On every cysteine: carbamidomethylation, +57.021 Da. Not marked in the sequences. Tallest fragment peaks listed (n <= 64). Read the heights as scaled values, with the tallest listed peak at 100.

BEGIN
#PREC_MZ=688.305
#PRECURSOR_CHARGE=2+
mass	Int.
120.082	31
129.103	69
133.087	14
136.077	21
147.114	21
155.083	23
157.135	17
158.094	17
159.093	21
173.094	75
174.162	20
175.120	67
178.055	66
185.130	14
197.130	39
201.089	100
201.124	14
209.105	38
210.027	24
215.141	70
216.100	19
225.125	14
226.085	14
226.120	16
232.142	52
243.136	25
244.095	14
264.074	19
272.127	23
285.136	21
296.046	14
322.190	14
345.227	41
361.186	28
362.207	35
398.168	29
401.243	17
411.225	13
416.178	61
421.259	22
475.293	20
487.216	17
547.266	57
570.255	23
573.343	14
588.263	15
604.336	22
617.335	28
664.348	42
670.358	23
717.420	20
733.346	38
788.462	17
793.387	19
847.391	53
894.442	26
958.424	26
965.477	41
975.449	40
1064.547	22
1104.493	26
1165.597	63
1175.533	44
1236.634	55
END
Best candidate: AEAEQNWWEGR 0.99
Elemental formula: C60H82N18O20 | Calculated mass: 1374.5953 Da | Intensity explained: 34% | Bond coverage: 9 of 10 | Precursor neutral mass: 1374.595 Da
Peak assignments: 158.09 [y1-NH3], 159.09 [imm. W], 173.09 [a2], 175.12 [y1], 201.09 [b2], 232.14 [y2], 272.13 [b3], 361.19 [y3], 487.22 [internal NWW], 547.27 [y4], 733.35 [y5], 847.39 [y6], 958.42 [y7-NH3], 975.45 [y7], 1104.49 [y8], 1175.53 [y9]

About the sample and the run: Species of origin: Homo sapiens. The digestion used trypsin. Source instrument: Q Exactive. These are deconvoluted peaks, so an ion of higher charge, the precursor included, can appear at its 1+ m/z.